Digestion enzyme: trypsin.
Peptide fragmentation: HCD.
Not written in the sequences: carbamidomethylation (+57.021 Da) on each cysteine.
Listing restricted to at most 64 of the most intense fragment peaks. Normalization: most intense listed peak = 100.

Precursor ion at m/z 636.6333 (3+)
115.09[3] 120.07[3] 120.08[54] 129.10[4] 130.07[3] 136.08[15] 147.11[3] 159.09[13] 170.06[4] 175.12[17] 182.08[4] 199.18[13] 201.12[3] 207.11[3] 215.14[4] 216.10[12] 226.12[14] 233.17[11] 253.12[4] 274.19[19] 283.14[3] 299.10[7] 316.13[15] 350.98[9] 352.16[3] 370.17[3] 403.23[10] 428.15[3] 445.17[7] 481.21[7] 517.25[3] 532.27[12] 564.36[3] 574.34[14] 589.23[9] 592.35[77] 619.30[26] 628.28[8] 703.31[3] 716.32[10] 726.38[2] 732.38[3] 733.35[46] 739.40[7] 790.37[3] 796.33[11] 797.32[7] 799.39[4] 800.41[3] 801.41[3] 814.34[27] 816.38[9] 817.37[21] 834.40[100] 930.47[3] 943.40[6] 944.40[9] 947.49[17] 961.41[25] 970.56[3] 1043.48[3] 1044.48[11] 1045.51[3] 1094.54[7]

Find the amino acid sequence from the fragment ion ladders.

The neutral mass of the precursor (m/z 636.6333, 3+) is 1906.878 Da.

y-ion ladder, read starting at the C-terminus, from H2O plus a proton (19.018):
y1 175.12: +156.10 = R
y2 274.19: +99.07 = V
y3 403.23: +129.04 = E
y4 532.27: +129.04 = E
y5 619.30: +87.03 = S
y6 733.35: +114.05 = N
y7 834.40: +101.05 = T
y8 947.49: +113.09 = L/I
y9 1094.54: +147.05 = F
What remains between the final y ion and the whole peptide (MH+)? 813.35 = an unassigned stretch

The b series is read from the N-terminus and starts from a proton (1.007):
b2 316.13: +315.12 = a gap, perhaps E + W
b3 445.17: +129.04 = E
b5 589.23: +144.06 = a gap, perhaps G + S
b7 814.34: +225.11 = a gap, perhaps P + Q
b8 961.41: +147.07 = F

The steps fix {315.12}E{144.06}{225.11}FLTNSEEVR, where a mass stands for residues that they leave open. Read L as L or I.

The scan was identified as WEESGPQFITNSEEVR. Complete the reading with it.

The gap of 315.12 is WE, calculated 315.122.
The gap of 144.06 is SG, calculated 144.053.
The gap of 225.11 is PQ, calculated 225.111.
Calculated mass 1906.870 Da; observed 1906.878 Da.

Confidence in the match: 0.99
Fragment ions: 175.12 [y1]; 274.19 [y2]; 403.23 [y3]; 532.27 [y4]; 619.30 [y5]; 733.35 [y6]; 834.40 [y7]; 947.49 [y8]; 1094.54 [y9]; 316.13 [b2]; 445.17 [b3]; 589.23 [b5]; 814.34 [b7]; 961.41 [b8]; 716.32 [y6-NH3]; 816.38 [y7-H2O]; 817.37 [y7-NH3]; 796.33 [b7-H2O]; 797.32 [b7-NH3]; 943.40 [b8-H2O]; 215.14 [int IT]; 216.10 [int TN]; 226.12 [int PQ]; 283.14 [int GPQ]; 370.17 [int SGPQ]; 120.08 [immonium F]; 159.09 [immonium W]